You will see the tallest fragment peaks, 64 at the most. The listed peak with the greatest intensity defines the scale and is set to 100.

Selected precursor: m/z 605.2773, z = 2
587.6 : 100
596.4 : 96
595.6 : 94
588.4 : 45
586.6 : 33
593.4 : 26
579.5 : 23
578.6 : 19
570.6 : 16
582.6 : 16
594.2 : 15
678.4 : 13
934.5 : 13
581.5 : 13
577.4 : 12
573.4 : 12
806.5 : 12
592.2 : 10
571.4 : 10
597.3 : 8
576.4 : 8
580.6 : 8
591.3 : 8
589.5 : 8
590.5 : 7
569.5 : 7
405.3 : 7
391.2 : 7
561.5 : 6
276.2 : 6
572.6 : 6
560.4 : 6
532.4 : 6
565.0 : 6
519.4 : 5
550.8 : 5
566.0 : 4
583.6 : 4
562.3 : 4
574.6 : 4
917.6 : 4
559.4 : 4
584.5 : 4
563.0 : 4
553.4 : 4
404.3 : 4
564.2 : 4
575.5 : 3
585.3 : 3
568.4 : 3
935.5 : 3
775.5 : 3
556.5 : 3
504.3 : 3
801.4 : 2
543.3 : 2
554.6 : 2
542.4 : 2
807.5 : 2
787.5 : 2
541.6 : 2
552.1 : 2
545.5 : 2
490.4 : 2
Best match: M[Oxidation]QQQSSVETR
Estimated confidence: 0.99
Theoretical neutral mass: 1208.5456 Da; Neutral mass: 1208.540 Da; Order not fixed by the main ion series: M1-Q2, S5-V7, E8-R10
Fragment matches:
m/z 405.3: y3 +ETR
m/z 678.4: y6 +SSV
m/z 806.5: y7 +Q
m/z 934.5: y8 +Q
m/z 404.3: b3 +M[Oxidation]QQ
m/z 532.4: b4 +Q
m/z 573.4: y5-H2O
m/z 787.5: b7-H2O
m/z 596.4: precursor-H2O²⁺
m/z 807.5: y7+i
m/z 935.5: y8+i

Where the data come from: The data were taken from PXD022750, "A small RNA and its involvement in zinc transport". In terms of species, the sample is from Haloferax volcanii. Protein digestion was performed with trypsin. MS instrument: LTQ Orbitrap Velos | fragmentation: CID. The fragment scans are low resolution (about ±0.5 m/z).